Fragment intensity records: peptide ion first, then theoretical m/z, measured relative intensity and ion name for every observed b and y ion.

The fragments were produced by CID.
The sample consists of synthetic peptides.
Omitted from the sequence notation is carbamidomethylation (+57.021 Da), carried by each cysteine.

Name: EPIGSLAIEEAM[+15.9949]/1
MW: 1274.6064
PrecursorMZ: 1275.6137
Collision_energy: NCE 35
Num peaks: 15
397.21 2 b4+
495.18 6 y4+
597.32 6 b6+
608.26 19 y5+
668.36 21 b7+
679.30 21 y6+
781.45 51 b8+
792.38 10 y7+
879.41 5 y8+
910.49 43 b9+
936.43 33 y9+
1039.53 60 b10+
1049.52 10 y10+
1110.57 100 b11+
1146.57 3 y11+

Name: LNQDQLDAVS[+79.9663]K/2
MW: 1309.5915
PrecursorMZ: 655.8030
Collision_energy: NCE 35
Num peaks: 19
228.13 10 b2+
300.13 2 y5++
314.11 35 y2+
356.19 9 b3+
413.18 10 y3+
420.70 2 y7++
471.22 28 b4+
478.21 7 y8++
484.22 56 y4+
542.24 24 y9++
599.24 100 y5+
712.33 42 y6+
827.39 32 b7+
840.39 8 y7+
898.43 15 b8+
955.41 27 y8+
997.49 24 b9+
1083.47 9 y9+
1164.49 3 b10+

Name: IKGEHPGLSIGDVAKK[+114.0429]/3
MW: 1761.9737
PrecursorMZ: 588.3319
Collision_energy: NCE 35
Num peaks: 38
214.63 1 b4++
242.19 3 b2+
261.16 2 y1+
280.18 1 y4++
337.70 3 y5++
360.20 2 b7++
366.21 3 y6++
389.25 8 y2+
416.74 11 b8++
422.75 6 y7++
428.25 3 b4+
460.29 27 y3+
466.26 4 y8++
516.80 40 b10++
522.81 6 y9++
545.31 13 b11++
559.36 20 y4+
565.31 27 b5+
599.84 28 y11++
602.82 11 b12++
652.35 17 b13++
662.36 1 b6+
668.37 6 y12++
674.38 13 y5+
687.87 5 b14++
719.38 4 b7+
731.40 50 y6+
732.89 19 y13++
751.92 7 b15++
761.40 100 y14++
825.45 8 y15++
832.47 6 b8+
844.49 7 y7+
919.50 5 b9+
931.52 8 y8+
1032.58 2 b10+
1101.63 2 y10+
1198.68 2 y11+

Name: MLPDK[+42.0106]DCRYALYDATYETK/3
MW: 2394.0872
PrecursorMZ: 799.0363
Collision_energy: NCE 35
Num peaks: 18
245.13 2 b2+
540.27 4 y4+
611.27 5 b9++
641.31 7 y5+
646.79 16 b10++
703.33 9 b11++
712.35 9 y6+
742.34 2 b6+
784.87 5 b12++
827.38 16 y7+
842.38 4 b13++
928.42 4 b15++
969.95 4 y15++
990.44 16 y8+
1027.46 2 y16++
1074.47 4 b17++
1075.99 100 y17++
1103.53 7 y9+

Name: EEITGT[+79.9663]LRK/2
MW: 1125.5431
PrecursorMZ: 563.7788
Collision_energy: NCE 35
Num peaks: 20
259.09 39 b2+
299.16 7 y4++
303.21 24 y2+
327.67 5 y5++
372.18 25 b3+
378.19 68 y6++
416.30 50 y3+
434.74 100 y7++
473.22 32 b4+
490.73 37 b8++
499.26 72 y8++
530.25 52 b5+
597.31 17 y4+
654.33 52 y5+
711.26 12 b6+
755.38 83 y6+
824.34 3 b7+
868.47 30 y7+
980.44 43 b8+
997.51 5 y8+

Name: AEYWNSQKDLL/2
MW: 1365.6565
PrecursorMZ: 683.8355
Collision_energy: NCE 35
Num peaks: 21
201.09 2 b2+
245.19 11 y2+
364.15 5 b3+
488.31 8 y4+
504.23 2 b8++
550.23 6 b4+
561.75 75 b9++
583.80 9 y9++
616.37 3 y5+
618.29 100 b10++
648.32 3 y10++
664.27 5 b5+
703.40 6 y6+
751.30 2 b6+
817.44 7 y7+
879.36 3 b7+
1003.52 4 y8+
1007.46 3 b8+
1122.49 24 b9+
1166.58 3 y9+
1235.57 8 b10+

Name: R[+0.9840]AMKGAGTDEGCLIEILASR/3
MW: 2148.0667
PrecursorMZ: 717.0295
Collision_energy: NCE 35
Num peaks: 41
262.15 19 y2+
333.19 59 y3+
360.17 5 b3+
401.25 4 y7++
445.21 3 b9++
446.27 51 y4+
457.79 3 y8++
488.26 2 b4+
509.73 7 b10++
538.25 9 b11++
559.36 42 y5+
566.31 2 y10++
616.32 4 b6+
618.26 25 b12++
630.83 4 y11++
673.35 1 b7+
674.80 32 b13++
688.40 100 y6+
731.34 20 b14++
767.38 3 y14++
774.39 6 b8+
795.87 48 b15++
801.48 70 y7+
802.90 31 y15++
831.41 7 y16++
852.41 54 b16++
889.42 6 b9+
895.46 8 y17++
908.95 90 b17++
914.57 24 y8+
944.47 53 b18++
960.98 3 y18++
987.98 10 b19++
996.50 2 y19++
1018.46 5 b10+
1074.60 5 y9+
1075.48 6 b11+
1131.62 8 y10+
1235.51 2 b12+
1260.66 2 y11+
1348.60 3 b13+

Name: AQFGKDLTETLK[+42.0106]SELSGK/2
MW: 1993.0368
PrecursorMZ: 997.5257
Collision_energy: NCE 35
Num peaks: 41
291.17 5 y3+
347.17 3 b3+
404.19 15 b4+
495.75 2 b9++
532.29 10 b5+
533.29 9 y5+
546.27 2 b10++
567.31 2 y10++
602.81 5 b11++
620.33 46 y6+
647.31 16 b6+
687.87 3 b12++
731.38 3 b13++
731.89 8 y13++
760.40 21 b7+
790.43 43 y7+
795.93 18 y14++
824.44 24 y15++
852.45 4 b15++
861.45 24 b8+
895.96 7 b16++
897.98 100 y16++
903.51 37 y8+
924.47 6 b17++
962.01 9 y17++
990.49 3 b9+
1004.56 24 y9+
1091.54 10 b10+
1133.60 40 y10+
1204.62 23 b11+
1234.65 67 y11+
1347.74 51 y12+
1374.73 34 b12+
1461.76 7 b13+
1462.76 76 y13+
1590.80 18 b14+
1647.88 17 y15+
1703.89 14 b15+
1790.92 6 b16+
1794.95 8 y16+
1847.94 3 b17+

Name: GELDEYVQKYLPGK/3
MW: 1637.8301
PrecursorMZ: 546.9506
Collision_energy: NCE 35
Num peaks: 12
187.07 6 b2+
300.16 3 b3+
301.19 2 y3+
415.18 1 b4+
466.78 1 y8++
531.76 1 b9++
577.33 1 y5+
612.83 4 y10++
613.29 5 b10++
670.35 24 y11++
705.43 2 y6+
726.89 100 y12++

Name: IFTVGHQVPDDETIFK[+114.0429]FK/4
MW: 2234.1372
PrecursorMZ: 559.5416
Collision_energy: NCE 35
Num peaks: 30
261.16 7 b2+
294.18 4 y2+
328.18 1 b6++
342.20 5 y4++
342.86 2 y7+++
362.21 1 b3+
398.74 5 y5++
441.75 2 b8++
449.26 2 y6++
490.27 2 b9++
513.78 1 y7++
518.30 1 b5+
536.32 8 y3+
547.79 2 b10++
571.30 1 y8++
592.30 2 y14+++
605.30 2 b11++
625.32 5 y15+++
647.99 2 b16+++
655.36 2 b6+
659.00 100 y16+++
669.82 3 b12++
677.34 5 y10++
683.39 30 y4+
708.02 18 y17+++
720.34 6 b13++
776.89 1 b14++
796.47 5 y5+
882.48 4 b8+
897.52 1 y6+

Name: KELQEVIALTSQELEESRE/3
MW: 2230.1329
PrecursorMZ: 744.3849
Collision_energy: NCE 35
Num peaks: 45
258.14 2 b2+
304.16 7 y2+
314.67 1 b5++
371.23 4 b3+
381.69 1 y6++
391.19 10 y3+
420.74 1 b7++
446.21 2 y7++
456.26 4 b8++
499.29 4 b4+
510.24 4 y8++
512.81 6 b9++
520.24 14 y4+
553.75 3 y9++
563.33 5 b10++
604.28 4 y10++
606.85 7 b11++
628.33 5 b5+
649.28 18 y5+
660.82 6 y11++
670.87 25 b12++
696.34 11 y12++
727.40 43 b6+
735.40 47 b13++
762.36 12 y6+
791.94 12 b14++
802.41 2 y14++
840.48 8 b7+
856.46 25 b15++
866.93 4 y15++
891.41 7 y7+
911.52 9 b8+
920.98 54 b16++
930.96 3 y16++
964.50 27 b17++
987.50 5 y17++
1019.46 7 y8+
1024.60 6 b9+
1042.55 100 b18++
1052.03 5 y18++
1106.50 4 y9+
1125.65 3 b10+
1207.54 2 y10+
1212.68 5 b11+
1340.74 2 b12+

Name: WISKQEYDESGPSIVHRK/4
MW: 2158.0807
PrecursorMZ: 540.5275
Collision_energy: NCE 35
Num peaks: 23
300.17 4 b2+
408.88 1 y11+++
418.76 2 y7++
440.27 2 y3+
447.27 5 y8++
463.24 3 y12+++
468.23 3 b7++
490.79 11 y9++
515.30 3 b4+
525.75 14 b8++
555.31 6 y10++
590.27 2 b9++
591.64 4 y15+++
612.82 11 y11++
620.65 100 y16+++
633.79 3 b10++
652.43 5 y5+
658.34 27 y17+++
662.30 1 b11++
671.67 5 b17+++
694.35 4 y12++
758.87 1 y13++
822.90 3 y14++